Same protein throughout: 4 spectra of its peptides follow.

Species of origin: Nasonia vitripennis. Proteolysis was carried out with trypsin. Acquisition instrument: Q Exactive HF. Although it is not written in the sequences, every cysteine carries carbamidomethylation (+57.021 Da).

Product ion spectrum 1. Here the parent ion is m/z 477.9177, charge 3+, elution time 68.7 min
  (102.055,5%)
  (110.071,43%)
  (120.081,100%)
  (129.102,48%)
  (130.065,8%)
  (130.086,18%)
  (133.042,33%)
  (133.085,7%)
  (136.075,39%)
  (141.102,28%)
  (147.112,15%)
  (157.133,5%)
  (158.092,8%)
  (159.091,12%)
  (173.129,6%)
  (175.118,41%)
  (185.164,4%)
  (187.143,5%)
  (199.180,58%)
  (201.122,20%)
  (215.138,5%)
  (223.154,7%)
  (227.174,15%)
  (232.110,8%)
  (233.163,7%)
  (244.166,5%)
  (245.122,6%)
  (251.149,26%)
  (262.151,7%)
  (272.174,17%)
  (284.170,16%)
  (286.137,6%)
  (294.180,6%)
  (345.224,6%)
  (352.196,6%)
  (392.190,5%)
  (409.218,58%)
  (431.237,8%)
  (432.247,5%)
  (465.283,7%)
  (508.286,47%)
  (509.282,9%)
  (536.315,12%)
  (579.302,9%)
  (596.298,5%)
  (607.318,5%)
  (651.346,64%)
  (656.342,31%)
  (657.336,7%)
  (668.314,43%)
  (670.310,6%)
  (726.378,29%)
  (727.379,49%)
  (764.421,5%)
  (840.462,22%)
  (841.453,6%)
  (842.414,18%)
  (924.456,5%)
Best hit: HLTIADICVFSR (confidence 99%)
Peak annotations:
y1	175.118
y2	262.151
y3	409.218
y4	508.286
y5	668.314
b2	251.149
b3	352.196
b4	465.283
b5	536.315
b6	651.346
b7	764.421
b8	924.456
y1-NH3	158.092
y2-NH3	245.122
y3-NH3	392.190
a2	223.154
internal LT-CO	187.143
internal LT	215.138
imm(H)	110.071
imm(F)	120.081
imm(C(cam))	133.042

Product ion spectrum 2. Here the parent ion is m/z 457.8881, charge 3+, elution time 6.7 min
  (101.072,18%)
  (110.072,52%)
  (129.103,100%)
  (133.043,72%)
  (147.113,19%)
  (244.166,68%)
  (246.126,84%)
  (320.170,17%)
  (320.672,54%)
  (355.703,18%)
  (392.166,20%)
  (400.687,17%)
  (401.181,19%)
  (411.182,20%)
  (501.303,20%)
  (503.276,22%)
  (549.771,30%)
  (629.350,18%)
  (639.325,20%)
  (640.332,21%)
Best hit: CIHTACQEKPK (confidence 99%)
Peak annotations:
y1	147.113
y2	244.166
y4	501.303
y9²⁺	549.771
b3	411.182
y1-H2O	129.103
a1	133.043
a2	246.126
imm(Q)	101.072
imm(H)	110.072

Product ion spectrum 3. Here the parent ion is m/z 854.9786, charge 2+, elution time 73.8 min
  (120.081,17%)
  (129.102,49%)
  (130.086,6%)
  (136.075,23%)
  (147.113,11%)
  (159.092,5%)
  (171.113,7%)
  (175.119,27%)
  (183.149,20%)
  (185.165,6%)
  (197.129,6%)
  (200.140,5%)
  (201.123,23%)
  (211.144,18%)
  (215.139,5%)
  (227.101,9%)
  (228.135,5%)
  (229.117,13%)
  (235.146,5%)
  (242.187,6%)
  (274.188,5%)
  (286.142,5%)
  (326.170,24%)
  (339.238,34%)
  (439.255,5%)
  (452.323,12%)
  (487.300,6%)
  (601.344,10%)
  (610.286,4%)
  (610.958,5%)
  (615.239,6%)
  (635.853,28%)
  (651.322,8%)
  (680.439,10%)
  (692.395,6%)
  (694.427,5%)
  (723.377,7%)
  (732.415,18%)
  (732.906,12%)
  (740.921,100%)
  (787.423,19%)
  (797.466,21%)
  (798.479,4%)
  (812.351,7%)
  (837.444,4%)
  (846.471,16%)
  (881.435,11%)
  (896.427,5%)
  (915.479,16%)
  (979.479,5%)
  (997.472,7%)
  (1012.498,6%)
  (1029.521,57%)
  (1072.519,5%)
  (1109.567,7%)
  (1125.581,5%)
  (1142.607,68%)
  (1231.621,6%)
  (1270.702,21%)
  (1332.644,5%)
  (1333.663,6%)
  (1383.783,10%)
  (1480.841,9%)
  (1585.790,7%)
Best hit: DLPLKLNQWNNVVR (confidence 99%)
Peak annotations:
y1	175.119
y2	274.188
y4	487.300
y5	601.344
y6	787.423
y7	915.479
y8	1029.521
y9	1142.607
y10	1270.702
y10²⁺	635.853
y11	1383.783
y11²⁺	692.395
y12	1480.841
y12²⁺	740.921
y13²⁺	797.466
b2	229.117
b3	326.170
b4	439.255
b6	680.439
y8-NH3	1012.498
y9-NH3	1125.581
y12-NH3²⁺	732.415
a2	201.123
precursor-NH3²⁺	846.471
internal LP-CO	183.149
internal LN-CO	200.140
internal LP	211.144
internal LN	228.135
internal LK	242.187
internal PLK	339.238
internal LPLK	452.323
internal PLKLNQ	694.427
imm(W)	159.092

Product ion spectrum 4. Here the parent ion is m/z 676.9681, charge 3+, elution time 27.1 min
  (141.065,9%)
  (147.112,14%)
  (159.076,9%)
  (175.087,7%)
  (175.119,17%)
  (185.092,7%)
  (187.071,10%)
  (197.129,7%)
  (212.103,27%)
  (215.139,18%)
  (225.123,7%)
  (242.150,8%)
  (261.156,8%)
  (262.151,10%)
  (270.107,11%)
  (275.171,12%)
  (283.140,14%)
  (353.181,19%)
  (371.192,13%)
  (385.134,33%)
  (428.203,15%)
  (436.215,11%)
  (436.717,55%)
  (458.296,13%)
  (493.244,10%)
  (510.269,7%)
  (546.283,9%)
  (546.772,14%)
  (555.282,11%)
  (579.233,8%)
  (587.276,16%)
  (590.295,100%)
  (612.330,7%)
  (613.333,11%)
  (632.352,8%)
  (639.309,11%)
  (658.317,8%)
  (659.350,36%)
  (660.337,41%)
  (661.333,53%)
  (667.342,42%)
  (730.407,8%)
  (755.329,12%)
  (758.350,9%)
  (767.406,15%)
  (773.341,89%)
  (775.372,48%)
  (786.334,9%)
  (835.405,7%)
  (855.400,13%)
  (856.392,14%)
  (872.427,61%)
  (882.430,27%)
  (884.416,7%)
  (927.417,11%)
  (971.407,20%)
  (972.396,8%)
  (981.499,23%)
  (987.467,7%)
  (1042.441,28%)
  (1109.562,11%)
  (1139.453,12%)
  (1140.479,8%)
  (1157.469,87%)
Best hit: ADSVREDPGDDPNAPSMGAK (confidence 99%)
Peak annotations:
y1	147.112
y3	275.171
y5	493.244
y6	590.295
y7	661.333
y8	775.372
y9	872.427
y9²⁺	436.717
b2	187.071
b6	658.317
b7	773.341
b9	927.417
b10	1042.441
b11	1157.469
b11²⁺	579.233
y8-NH3	758.350
y9-NH3	855.400
y9-NH3²⁺	428.203
b7-H2O	755.329
b11-H2O	1139.453
a2	159.076
internal PS	185.092
internal PN	212.103
internal DPG	270.107
internal PNA	283.140
internal DPGD	385.134

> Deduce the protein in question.
Bifunctional glutamate/proline--tRNA ligase (A0A7M7QFY7).